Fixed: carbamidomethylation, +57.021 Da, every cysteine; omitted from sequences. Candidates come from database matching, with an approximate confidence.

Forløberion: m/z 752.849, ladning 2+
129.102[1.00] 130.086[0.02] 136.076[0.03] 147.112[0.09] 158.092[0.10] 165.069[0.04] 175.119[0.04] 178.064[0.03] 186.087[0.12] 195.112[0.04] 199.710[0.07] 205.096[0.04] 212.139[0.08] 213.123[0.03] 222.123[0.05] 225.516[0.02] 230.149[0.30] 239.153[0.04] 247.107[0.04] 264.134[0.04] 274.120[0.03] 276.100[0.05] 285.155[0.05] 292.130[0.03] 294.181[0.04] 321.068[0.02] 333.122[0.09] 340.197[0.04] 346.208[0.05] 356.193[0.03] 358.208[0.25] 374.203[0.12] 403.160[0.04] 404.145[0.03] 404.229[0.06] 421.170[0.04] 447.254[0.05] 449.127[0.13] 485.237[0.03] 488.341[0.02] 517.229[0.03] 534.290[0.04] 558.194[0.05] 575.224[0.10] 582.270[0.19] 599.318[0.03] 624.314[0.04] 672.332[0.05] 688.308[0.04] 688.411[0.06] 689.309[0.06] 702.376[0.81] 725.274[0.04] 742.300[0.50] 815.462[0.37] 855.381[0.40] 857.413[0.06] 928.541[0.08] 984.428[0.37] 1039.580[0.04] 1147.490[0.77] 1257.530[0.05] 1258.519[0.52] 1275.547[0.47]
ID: TKQYEICCQFK 99%
Modified residues: only the fixed ones | Chemical formula: C65H101N17O20S2 | Explained intensity: 65% | Cleavages seen: 8 of 10 | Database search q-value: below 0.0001 | Order not fixed by the main ion series: T1-K2, C8-Q9
Peak identities: 147.112 = y1; 294.181 = y2; 582.270 = y4; 742.300 = y5; 855.381 = y6; 984.428 = y7; 1147.490 = y8; 1275.547 = y9; 230.149 = b2; 358.208 = b3; 129.102 = y1-H2O; 130.086 = y1-NH3; 404.229 = y3-H2O; 725.274 = y5-NH3; 1257.530 = y9-H2O; 1258.519 = y9-NH3; 212.139 = b2-H2O; 213.123 = b2-NH3; 340.197 = b3-H2O; 264.134 = internal QY-CO; 274.120 = internal IC; 292.130 = internal QY; 321.068 = internal CC; 403.160 = internal QYE-H2O; 421.170 = internal QYE; 449.127 = internal CCQ; 136.076 = Imm-Y

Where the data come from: This sample is of Schistosoma mansoni origin. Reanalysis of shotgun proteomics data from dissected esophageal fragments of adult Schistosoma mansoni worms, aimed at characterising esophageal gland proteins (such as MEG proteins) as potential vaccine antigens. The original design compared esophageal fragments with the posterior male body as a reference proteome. Digestion of the proteins employed trypsin. What were the spectra measured on? Q Exactive HF.